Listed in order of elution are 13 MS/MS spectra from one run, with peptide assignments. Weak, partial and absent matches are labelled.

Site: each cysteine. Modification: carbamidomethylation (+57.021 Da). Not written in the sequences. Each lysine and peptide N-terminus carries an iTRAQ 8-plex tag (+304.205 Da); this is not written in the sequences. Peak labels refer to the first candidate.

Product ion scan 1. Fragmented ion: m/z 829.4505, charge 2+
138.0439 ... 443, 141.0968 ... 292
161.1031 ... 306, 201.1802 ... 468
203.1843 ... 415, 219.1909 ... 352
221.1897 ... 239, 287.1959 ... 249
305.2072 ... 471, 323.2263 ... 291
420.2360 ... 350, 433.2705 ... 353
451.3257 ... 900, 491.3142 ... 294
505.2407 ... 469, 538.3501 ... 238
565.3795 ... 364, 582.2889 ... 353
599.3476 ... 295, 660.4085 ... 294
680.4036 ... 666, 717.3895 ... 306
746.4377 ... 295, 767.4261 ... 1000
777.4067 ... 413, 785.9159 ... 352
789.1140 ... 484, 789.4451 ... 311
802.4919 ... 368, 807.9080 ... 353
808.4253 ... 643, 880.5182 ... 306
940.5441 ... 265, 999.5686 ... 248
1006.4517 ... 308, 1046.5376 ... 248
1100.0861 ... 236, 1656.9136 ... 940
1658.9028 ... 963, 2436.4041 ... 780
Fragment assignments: nothing assigned
Call: unassigned

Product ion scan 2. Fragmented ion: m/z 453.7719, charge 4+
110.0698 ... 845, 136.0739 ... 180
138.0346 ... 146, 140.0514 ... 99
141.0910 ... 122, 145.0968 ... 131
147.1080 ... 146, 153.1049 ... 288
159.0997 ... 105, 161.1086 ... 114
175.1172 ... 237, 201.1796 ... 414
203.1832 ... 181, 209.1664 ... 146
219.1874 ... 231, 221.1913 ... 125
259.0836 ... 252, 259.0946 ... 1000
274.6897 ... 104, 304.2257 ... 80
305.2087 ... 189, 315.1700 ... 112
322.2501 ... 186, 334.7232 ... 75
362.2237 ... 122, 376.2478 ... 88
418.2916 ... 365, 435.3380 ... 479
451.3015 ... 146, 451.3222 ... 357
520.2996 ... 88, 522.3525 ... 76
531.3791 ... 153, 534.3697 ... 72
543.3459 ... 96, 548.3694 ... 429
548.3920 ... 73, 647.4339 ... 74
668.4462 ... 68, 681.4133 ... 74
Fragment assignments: nothing assigned
Call: no peptide assigned

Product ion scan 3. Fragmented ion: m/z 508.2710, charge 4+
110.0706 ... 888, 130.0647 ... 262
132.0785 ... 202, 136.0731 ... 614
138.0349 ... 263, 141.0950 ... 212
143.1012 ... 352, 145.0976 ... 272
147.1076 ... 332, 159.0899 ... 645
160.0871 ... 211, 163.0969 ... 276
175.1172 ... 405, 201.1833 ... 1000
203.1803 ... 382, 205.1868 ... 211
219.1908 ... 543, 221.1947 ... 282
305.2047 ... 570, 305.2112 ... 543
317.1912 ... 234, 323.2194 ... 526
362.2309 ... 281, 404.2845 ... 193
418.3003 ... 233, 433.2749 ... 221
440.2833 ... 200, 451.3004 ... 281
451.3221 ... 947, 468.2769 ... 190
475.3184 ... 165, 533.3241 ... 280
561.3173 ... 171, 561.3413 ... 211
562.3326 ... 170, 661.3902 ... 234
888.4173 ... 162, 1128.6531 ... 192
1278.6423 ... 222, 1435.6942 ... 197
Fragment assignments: nothing assigned
Call: no confident match

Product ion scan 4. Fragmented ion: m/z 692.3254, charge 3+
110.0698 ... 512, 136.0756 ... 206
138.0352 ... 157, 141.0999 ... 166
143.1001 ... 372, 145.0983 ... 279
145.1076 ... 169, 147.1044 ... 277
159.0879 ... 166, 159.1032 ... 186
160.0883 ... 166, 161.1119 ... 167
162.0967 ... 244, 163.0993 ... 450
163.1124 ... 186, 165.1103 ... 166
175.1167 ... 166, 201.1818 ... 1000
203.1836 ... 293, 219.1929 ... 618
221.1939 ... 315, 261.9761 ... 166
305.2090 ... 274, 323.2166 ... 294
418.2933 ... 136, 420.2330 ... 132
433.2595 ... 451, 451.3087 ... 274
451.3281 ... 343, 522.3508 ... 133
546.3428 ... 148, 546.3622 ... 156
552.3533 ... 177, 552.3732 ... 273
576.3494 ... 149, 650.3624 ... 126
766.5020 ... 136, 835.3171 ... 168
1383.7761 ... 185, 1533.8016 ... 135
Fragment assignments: nothing assigned
Call: none found

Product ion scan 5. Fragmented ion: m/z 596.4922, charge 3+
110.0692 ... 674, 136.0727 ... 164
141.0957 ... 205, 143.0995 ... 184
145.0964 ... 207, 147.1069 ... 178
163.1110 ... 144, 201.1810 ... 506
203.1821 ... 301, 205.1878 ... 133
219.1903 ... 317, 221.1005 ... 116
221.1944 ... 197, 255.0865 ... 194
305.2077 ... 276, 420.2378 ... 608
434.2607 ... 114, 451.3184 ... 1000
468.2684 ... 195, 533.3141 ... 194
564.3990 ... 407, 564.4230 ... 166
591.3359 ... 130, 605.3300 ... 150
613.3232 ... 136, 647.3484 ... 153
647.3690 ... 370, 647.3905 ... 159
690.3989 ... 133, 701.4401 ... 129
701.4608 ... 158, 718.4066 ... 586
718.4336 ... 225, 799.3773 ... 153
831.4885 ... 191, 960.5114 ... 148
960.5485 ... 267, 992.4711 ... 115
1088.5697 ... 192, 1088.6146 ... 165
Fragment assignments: nothing assigned
Call: no peptide assigned

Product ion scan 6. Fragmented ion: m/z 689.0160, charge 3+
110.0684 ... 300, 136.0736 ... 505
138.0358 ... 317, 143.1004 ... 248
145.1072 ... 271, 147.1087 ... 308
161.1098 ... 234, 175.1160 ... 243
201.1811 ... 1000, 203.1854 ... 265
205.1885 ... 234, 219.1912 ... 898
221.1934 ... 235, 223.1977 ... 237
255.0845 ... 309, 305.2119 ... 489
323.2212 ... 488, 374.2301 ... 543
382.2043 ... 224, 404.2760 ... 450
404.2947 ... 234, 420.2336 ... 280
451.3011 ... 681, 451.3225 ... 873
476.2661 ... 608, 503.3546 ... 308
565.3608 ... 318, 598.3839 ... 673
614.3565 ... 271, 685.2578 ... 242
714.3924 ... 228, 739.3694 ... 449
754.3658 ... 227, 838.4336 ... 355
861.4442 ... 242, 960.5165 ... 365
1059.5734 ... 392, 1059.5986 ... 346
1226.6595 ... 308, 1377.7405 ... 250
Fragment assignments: nothing assigned
Call: no reliable match

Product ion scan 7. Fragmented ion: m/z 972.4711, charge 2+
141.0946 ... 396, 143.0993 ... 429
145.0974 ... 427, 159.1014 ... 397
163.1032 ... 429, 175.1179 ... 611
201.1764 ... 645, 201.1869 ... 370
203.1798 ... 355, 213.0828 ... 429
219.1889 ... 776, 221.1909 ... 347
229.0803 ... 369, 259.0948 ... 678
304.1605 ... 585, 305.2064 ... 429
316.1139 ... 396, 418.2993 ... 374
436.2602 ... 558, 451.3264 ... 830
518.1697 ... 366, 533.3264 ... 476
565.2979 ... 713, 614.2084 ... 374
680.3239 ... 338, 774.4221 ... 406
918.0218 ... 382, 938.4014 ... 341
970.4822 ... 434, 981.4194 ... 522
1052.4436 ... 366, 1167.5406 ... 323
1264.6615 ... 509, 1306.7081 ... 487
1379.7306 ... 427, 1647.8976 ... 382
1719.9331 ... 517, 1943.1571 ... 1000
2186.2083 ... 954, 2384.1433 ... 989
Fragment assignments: 175.1179 y(1), 436.2602 b(1), 565.2979 b(2), 680.3239 b(3), 981.4194 b(6), 1264.6615 y(12)
Call: MEDEGDIATAFTLAR (confidence 0.85); else something unlisted (confidence 0.15)

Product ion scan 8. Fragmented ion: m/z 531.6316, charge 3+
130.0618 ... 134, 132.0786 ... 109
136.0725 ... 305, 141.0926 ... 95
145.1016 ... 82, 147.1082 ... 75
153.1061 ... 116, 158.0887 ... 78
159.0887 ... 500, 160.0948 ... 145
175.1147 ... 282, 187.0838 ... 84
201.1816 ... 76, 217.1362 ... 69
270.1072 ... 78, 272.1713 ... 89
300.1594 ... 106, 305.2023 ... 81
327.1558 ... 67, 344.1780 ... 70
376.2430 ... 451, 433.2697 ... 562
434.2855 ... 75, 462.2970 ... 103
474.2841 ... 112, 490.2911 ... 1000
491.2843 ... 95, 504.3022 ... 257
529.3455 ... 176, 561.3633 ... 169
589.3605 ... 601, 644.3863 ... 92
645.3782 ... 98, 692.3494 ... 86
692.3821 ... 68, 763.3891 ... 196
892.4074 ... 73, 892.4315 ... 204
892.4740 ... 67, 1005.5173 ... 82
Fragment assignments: nothing assigned
Call: unassigned

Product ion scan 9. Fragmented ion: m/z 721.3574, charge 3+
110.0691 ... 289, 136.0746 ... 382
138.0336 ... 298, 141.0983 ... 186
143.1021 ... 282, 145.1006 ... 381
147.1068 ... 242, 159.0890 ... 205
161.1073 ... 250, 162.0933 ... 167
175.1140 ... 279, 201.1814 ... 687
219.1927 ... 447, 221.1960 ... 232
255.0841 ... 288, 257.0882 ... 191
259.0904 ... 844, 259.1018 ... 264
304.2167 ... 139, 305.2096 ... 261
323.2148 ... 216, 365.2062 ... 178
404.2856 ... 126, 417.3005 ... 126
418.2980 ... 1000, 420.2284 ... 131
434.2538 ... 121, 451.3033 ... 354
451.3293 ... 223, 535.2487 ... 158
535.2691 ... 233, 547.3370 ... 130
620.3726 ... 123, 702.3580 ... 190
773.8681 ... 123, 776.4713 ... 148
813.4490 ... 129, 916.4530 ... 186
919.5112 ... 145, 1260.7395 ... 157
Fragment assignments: nothing assigned
Call: none found

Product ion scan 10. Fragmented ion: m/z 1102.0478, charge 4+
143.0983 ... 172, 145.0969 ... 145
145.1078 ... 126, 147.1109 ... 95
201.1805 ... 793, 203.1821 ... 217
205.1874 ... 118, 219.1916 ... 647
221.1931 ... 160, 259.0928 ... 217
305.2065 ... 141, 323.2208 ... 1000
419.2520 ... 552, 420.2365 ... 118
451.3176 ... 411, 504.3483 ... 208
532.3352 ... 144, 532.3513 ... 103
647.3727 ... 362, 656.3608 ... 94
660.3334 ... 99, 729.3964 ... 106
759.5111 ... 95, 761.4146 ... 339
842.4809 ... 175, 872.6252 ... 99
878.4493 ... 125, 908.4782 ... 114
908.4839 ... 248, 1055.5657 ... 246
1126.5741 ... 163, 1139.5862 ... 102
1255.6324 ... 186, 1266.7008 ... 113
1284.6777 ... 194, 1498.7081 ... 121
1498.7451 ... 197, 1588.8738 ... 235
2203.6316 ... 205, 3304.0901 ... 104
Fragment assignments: nothing assigned
Call: unknown

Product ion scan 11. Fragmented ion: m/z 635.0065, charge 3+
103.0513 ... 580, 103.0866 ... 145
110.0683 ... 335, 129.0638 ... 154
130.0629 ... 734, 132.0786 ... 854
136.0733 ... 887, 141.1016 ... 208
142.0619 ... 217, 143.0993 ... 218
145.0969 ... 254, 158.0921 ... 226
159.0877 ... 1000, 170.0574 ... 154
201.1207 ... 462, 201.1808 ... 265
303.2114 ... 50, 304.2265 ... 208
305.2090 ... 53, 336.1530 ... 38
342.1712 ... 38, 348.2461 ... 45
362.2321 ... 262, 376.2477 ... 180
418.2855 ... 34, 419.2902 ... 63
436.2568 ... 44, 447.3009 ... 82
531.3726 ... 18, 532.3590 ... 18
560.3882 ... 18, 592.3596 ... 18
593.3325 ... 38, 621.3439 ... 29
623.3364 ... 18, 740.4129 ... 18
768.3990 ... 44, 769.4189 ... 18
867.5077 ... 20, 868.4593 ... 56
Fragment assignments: nothing assigned
Call: unidentified

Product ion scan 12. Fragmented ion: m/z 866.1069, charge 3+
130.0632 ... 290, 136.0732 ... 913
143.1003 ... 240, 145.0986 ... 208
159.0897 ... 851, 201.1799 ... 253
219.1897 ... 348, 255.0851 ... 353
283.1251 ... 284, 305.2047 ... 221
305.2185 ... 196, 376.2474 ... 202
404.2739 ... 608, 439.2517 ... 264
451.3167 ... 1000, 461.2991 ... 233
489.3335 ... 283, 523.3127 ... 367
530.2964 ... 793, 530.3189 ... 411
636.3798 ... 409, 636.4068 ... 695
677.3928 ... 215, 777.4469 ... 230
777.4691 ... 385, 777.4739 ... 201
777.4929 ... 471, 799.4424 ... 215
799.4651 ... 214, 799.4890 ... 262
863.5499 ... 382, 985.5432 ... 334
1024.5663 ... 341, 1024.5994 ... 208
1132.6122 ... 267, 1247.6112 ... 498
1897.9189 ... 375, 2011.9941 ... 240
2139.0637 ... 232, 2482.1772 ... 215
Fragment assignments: nothing assigned
Call: unassigned

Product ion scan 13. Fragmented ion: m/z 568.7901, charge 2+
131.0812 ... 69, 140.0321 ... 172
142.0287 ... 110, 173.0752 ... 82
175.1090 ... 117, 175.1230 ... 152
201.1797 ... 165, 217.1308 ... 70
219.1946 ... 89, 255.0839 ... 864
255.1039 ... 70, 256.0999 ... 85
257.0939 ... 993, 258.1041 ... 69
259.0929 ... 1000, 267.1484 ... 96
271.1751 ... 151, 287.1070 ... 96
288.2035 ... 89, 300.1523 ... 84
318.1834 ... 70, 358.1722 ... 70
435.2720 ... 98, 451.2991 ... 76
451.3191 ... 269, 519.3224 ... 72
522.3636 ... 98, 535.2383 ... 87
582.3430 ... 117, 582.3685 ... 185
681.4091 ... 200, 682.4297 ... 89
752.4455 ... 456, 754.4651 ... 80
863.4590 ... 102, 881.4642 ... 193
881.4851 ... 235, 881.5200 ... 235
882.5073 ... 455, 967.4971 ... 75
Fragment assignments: nothing assigned
Call: none found

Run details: Material from Arachis hypogaea was analysed. Conditions of this sample: run type: fraction series; material: shell; extract: high-pH reversed-phase peptide fraction; itraq channels: mixed treatment conditions. Digestion protease: trypsin. Instrument of acquisition: TripleTOF 5600.